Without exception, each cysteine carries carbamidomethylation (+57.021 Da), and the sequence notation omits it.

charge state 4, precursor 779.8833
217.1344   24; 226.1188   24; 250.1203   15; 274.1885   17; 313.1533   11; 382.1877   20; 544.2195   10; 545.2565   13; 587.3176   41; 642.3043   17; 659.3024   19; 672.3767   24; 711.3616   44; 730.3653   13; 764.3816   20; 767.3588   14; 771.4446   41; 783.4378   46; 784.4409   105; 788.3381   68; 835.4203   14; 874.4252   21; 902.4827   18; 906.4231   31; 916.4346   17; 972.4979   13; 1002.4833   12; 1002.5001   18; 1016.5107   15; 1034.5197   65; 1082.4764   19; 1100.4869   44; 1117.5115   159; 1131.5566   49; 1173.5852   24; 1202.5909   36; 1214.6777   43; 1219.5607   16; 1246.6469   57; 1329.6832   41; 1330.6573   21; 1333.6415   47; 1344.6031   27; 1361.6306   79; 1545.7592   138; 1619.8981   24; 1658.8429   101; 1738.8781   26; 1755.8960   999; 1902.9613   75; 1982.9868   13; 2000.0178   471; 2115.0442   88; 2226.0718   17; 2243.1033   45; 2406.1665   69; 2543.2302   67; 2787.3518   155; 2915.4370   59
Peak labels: 313.1533 b3-NH3 | 382.1877 int. PFH | 544.2195 int. HYQD | 711.3616 b6 | 764.3816 y12-H2O++ | 788.3381 int. PFHYQD | 874.4252 b7 | 1002.4833 b8 | 1100.4869 b9-NH3 | 1117.5115 b9 | 1329.6832 y10 | 1333.6415 a11 | 1344.6031 b11-NH3 | 1361.6306 b11 | 1545.7592 y12 | 1658.8429 y13 | 1738.8781 y14-NH3 | 1755.8960 y14 | 1902.9613 y15 | 1982.9868 y16-NH3 | 2000.0178 y16 | 2115.0442 y17 | 2226.0718 y18-NH3 | 2243.1033 y18 | 2406.1665 y19 | 2543.2302 y20 | 2787.3518 y22 | 2915.4370 y23
Peptide call: SNKPFHYQDPFPLSEDRTEYYLLTR
Certainty: 99%
Modifications: none | Formula: C143H206N36O43 | Calculated mass: 3115.5039 Da | Precursor error: +0.0 ppm | Matched intensity: 77% | Bonds covered: 12 of 24 | Organism: Enterobacter cloacae

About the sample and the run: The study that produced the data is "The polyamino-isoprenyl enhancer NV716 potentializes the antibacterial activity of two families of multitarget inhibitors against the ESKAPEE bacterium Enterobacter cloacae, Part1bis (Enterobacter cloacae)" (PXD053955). In terms of species, the sample is from Enterobacter cloacae. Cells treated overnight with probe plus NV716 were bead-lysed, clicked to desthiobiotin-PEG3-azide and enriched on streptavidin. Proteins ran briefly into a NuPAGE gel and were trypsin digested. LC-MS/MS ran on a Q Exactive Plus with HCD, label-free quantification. Experimental condition: strain: ATCC 23355; material: cell lysate; extract: streptavidin enrichment of click-labelled proteins. Enzyme: trypsin. MS used: Q Exactive Plus. Fragment peaks have been charge-reduced to 1+ wherever their charge could be determined.